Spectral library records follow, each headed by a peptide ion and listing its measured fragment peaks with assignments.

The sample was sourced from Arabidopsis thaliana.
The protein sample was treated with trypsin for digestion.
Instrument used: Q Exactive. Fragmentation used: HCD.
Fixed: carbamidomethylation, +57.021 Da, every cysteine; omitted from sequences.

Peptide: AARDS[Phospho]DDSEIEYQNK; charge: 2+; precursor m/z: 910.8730
<peaks>
[152.057, 51];
[226.119, 29];
[226.248, 170];
[244.129, 38] = y2-NH3;
[261.156, 150] = y2;
[292.128, 31] = YQ internal;
[299.183, 28] = b3;
[371.204, 39] = y3-H2O;
[372.187, 65] = y3-NH3;
[389.215, 58] = y3;
[414.209, 42] = b4;
[483.230, 30] = b5-H3PO4;
[552.277, 132] = y4;
[586.247, 18] = b11-H3PO4 2+;
[598.260, 22] = b6-H3PO4;
[635.234, 17] = b11 2+;
[660.307, 18];
[681.320, 88] = y5;
[696.236, 40] = b6;
[713.284, 29] = b7-H3PO4;
[794.405, 43] = y6;
[811.261, 71] = b7;
[817.375, 43];
[840.355, 22];
[844.862, 22];
[845.368, 58];
[845.703, 55];
[846.036, 29];
[851.702, 16];
[852.877, 47];
[853.371, 84];
[861.400, 105];
[861.882, 999] = prec-H3PO4 2+;
[870.886, 87];
[872.023, 19];
[872.354, 16];
[878.026, 84];
[878.360, 80];
[878.691, 55];
[893.352, 15];
[893.851, 22];
[901.864, 118] = prec-H2O 2+;
[902.361, 146] = prec-NH3 2+;
[929.365, 38] = b9-H3PO4;
[932.411, 15];
[1009.327, 28] = b9-H2O;
[1010.480, 51] = y8;
[1027.337, 85] = b9;
[1042.440, 49] = b10-H3PO4;
[1125.505, 37] = y9;
[1140.422, 81] = b10;
[1171.483, 88] = b11-H3PO4;
[1240.536, 20] = y10;
[1269.462, 157] = b11;
[1306.557, 18];
[1334.551, 57] = b12-H3PO4;
[1352.560, 21];
[1407.536, 22] = y11;
[1432.520, 61] = b12;
[1462.603, 42] = b13-H3PO4;
[1560.583, 68] = b13;
[1577.648, 20];
[1674.636, 18] = b14;
[1675.610, 32]
</peaks>
Estimated probability: 99%

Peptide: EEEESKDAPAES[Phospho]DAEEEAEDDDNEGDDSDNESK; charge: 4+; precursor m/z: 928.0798
<peaks>
[259.093, 173] = b2;
[345.175, 48] = y3-H2O;
[363.185, 50] = y3;
[370.124, 71] = b3-H2O;
[388.133, 47] = b3;
[460.129, 41] = DDDN internal;
[477.230, 128] = y4;
[580.166, 65] = PAES[Phospho]D internal;
[589.171, 52];
[592.257, 144] = y5;
[605.225, 42] = y11 2+;
[679.289, 206] = y6;
[682.265, 50];
[691.271, 46];
[726.788, 52];
[735.793, 52] = b14-H3PO4 2+;
[784.783, 78] = b14 2+;
[789.245, 41];
[791.307, 47];
[794.316, 279] = y7;
[800.315, 64] = b15-H3PO4 2+;
[811.307, 67];
[829.318, 44] = b7-H2O;
[840.299, 54] = b15-H2O 2+;
[847.334, 65] = b7;
[849.307, 89] = b15 2+;
[855.829, 47];
[865.333, 44];
[890.326, 47];
[895.070, 65];
[900.359, 329] = b8-H2O;
[903.926, 77];
[904.168, 221];
[904.415, 186];
[909.351, 163] = y8;
[913.827, 95] = b16 2+;
[915.314, 46];
[918.372, 338] = b8;
[920.371, 70];
[920.855, 45];
[940.347, 41];
[948.354, 70] = y9-H2O;
[949.340, 64] = y9-NH3;
[964.883, 65] = b18-H3PO4 2+;
[966.365, 999] = y9;
[969.353, 46] = b17-H2O 2+;
[978.351, 118] = b17 2+;
[1013.869, 78] = b18 2+;
[1038.334, 63];
[1068.448, 75] = b10-H2O;
[1077.389, 55] = y10-H2O;
[1078.392, 73] = b19 2+;
[1086.460, 82] = b10;
[1095.406, 168] = y10;
[1193.414, 43] = b21 2+;
[1197.485, 45] = b11-H2O;
[1209.452, 90] = y11;
[1215.492, 55] = b11;
[1250.927, 49] = b22 2+;
[1308.449, 67];
[1324.478, 57] = y12;
[1439.501, 63] = y13;
[1537.506, 41] = y14-NH3;
[1554.530, 61] = y14
</peaks>
Estimated probability: 99%

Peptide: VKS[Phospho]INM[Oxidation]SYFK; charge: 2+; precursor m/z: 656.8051
<peaks>
[147.113, 158] = y1;
[175.119, 38];
[183.149, 40];
[210.160, 51] = b2-H2O;
[217.097, 48];
[226.248, 418];
[228.171, 327] = b2;
[234.123, 41];
[245.092, 33];
[254.150, 37];
[257.161, 68];
[258.145, 106];
[262.119, 392];
[275.171, 260];
[285.156, 37];
[294.181, 144] = y2;
[297.193, 80] = b3-H3PO4;
[329.194, 90];
[361.188, 137];
[410.276, 30] = b4-H3PO4;
[432.223, 38];
[457.245, 40] = y3;
[492.176, 153];
[529.239, 30];
[529.761, 37];
[544.274, 65] = y4;
[546.269, 70];
[558.282, 204] = y9-H3PO4 2+;
[572.281, 82];
[575.816, 166];
[584.293, 39];
[599.312, 30];
[606.218, 77];
[607.268, 150] = y9 2+;
[607.817, 999] = prec-H3PO4 2+;
[616.818, 32];
[624.804, 138] = prec-CH4SO 2+;
[647.799, 85] = prec-H2O 2+;
[677.259, 47];
[691.311, 30] = y5;
[700.363, 62];
[730.316, 33];
[740.382, 77];
[741.364, 45];
[748.328, 49];
[766.335, 52];
[805.354, 118] = y6;
[814.407, 38];
[838.359, 49] = b7-H2O;
[854.440, 39] = y7-CH4SO;
[880.380, 47];
[885.442, 42];
[897.476, 71];
[898.486, 117];
[918.439, 108] = y7;
[921.449, 59] = b8-H3PO4;
[923.461, 176];
[951.425, 45];
[969.449, 29];
[987.460, 448] = y8-H3PO4;
[1005.472, 42];
[1021.434, 57] = y8-CH4SO;
[1037.441, 40];
[1085.436, 140] = y8
</peaks>
Estimated probability: 99%